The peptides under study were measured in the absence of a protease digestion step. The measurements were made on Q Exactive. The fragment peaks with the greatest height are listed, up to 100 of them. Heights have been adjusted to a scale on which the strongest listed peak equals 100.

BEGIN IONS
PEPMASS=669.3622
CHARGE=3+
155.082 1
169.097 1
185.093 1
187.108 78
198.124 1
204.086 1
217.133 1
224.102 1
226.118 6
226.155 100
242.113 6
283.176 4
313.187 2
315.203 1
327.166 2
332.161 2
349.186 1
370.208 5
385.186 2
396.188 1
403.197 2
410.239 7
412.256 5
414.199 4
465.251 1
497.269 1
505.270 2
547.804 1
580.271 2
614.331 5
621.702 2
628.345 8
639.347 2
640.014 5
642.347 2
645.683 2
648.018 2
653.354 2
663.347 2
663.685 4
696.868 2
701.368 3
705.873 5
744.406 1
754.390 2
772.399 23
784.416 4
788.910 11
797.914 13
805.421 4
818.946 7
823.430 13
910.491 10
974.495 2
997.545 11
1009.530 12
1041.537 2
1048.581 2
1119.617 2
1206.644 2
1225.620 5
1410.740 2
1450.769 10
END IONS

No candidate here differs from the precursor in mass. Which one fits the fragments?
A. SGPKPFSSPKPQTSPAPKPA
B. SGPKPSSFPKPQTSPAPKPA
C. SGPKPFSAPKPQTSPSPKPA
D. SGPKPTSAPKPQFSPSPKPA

C fits best. Matches among the b and y ions: 13 for A, 9 for B, 19 for C and 13 for D.

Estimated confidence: 0.99
Labelled peaks:
| m/z | ion |
|---|---|
| 155.082 | internal-GP |
| 169.097 | y2-H2O |
| 185.093 | internal-SP |
| 187.108 | y2 |
| 198.124 | internal-PQ-CO |
| 224.102 | b3-H2O |
| 226.118 | internal-PQ |
| 226.155 | internal-PK |
| 242.113 | b3 |
| 283.176 | internal-GPK |
| 313.187 | internal-SPK |
| 315.203 | y3 |
| 327.166 | internal-PQT |
| 332.161 | internal-PFS |
| 370.208 | b4 |
| 403.197 | internal-PFSA |
| 410.239 | internal-PSPK |
| 412.256 | y4 |
| 414.199 | internal-PQTS |
| 505.270 | y10++ |
| 547.804 | b11++ |
| 614.331 | b6 |
| 628.345 | internal-PKPFSA |
| 639.347 | internal-PKPQTS |
| 653.354 | y13++ |
| 663.685 | precursor-NH3+++ |
| 701.368 | b7 |
| 705.873 | b14++ |
| 744.406 | a8 |
| 772.399 | b8 |
| 784.416 | y8 |
| 788.910 | b16-H2O++ |
| 797.914 | b16++ |
| 818.946 | y16++ |
| 910.491 | b18++ |
| 997.545 | b10 |
| 1009.530 | y10 |
| 1119.617 | y11-H2O |
| 1410.740 | b14 |